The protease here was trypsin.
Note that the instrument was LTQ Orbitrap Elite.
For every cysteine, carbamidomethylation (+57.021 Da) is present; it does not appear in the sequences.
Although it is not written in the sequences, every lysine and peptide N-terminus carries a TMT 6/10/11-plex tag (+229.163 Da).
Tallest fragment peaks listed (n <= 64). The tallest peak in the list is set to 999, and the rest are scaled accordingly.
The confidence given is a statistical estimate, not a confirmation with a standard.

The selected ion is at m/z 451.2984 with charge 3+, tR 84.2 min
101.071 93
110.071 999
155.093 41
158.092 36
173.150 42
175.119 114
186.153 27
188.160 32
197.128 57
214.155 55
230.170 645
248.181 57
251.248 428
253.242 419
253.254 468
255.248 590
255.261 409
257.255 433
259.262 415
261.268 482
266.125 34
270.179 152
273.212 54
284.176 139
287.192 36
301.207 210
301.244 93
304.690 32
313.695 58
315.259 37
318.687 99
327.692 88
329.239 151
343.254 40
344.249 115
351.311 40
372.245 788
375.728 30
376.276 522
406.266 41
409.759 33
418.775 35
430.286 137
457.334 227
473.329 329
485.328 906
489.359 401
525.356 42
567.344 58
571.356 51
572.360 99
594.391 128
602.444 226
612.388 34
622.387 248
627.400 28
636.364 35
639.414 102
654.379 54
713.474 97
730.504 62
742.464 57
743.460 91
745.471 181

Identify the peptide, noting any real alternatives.
AAIHQLIK (confidence 99%)

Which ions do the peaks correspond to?
101.071 [Q immonium], 110.071 [H immonium], 230.170 [intact tag], 273.212 [a1], 301.207 [b1], 344.249 [a2], 372.245 [b2], 375.728 [b5++], 376.276 [y1], 457.334 [a3], 485.328 [b3], 489.359 [y2], 594.391 [a4], 602.444 [y3], 622.387 [b4], 713.474 [y4-NH3], 730.504 [y4]

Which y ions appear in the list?
y1, y2, y3 and y4.

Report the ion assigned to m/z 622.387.
The ion b4 gives the peak at m/z 622.387; it corresponds to the first 4 residues (AAIH), charge 1+.